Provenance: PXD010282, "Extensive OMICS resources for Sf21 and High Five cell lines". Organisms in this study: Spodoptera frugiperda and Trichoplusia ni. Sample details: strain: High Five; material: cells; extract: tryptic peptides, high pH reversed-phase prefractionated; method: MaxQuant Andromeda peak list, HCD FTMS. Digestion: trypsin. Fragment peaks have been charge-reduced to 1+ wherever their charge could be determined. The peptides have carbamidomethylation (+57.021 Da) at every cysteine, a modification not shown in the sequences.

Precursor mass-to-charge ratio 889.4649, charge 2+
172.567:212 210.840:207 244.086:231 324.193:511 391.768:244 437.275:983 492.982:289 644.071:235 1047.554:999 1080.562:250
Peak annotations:
b(3): 324.193
b(4): 437.275
y(10): 1047.554
Assignment: (pyro)-QVLLMYPIMSTGNTVK [tentative, 60%]
Precursor neutral mass: 1776.915 Da